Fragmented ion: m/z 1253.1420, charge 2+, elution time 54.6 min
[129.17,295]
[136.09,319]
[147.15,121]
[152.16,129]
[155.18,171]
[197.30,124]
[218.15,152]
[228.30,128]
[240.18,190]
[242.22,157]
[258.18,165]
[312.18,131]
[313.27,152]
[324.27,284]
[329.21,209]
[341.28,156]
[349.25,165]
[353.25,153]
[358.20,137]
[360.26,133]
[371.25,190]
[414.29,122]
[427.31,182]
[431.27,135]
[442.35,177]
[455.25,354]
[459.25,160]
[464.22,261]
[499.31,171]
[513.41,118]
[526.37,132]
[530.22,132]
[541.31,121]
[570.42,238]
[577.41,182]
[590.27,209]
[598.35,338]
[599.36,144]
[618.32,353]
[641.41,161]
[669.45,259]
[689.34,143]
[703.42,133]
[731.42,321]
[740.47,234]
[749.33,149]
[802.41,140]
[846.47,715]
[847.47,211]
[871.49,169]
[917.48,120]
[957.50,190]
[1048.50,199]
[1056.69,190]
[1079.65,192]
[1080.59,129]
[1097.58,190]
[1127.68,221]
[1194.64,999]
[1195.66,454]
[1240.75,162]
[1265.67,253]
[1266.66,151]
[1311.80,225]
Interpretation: KELAGVAGC(+57.02)AVAIAPPEMYIDMAK
Conf.: 0.90
Also possible: none
Modifications: carbamidomethylation on C9
Monoisotopic mass: 2504.2477 Da
Precursor error: +8.7 ppm
Cleavages seen: 19 of 23
Protein's organism: Escherichia coli
Fragment matches:
y1 +K	147.15
y2 +A	218.15
y3 +M	349.25
y4 +D	464.22
y5 +I	577.41
y6 +Y	740.47
y7 +M	871.49
y9 +PE	1097.58
y10 +P	1194.64
y11 +A	1265.67
b2 +KE	258.18
b3 +L	371.25
b4 +A	442.35
b5 +G	499.31
b6 +V	598.35
b7 +A	669.45
b10 +GC(+57.02)A	957.50
b11 +V	1056.69
b12 +A	1127.68
b13 +I	1240.75
b14 +A	1311.80
y1-H2O	129.17
b2-H2O	240.18
b3-H2O	353.25
a4	414.29
a6	570.42
a7	641.41
immonium Y	136.09
b6 iso1	599.36
y10 iso1	1195.66
y11 iso1	1266.66

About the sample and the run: The sample comes from Escherichia coli. Experimental condition: material: cell pellet; medium: Mueller-Hinton II broth; time: overnight culture. Protease: trypsin. The instrument was Orbitrap Fusion Lumos, and the fragmentation method was HCD. Fragment tolerance: 0.5 m/z.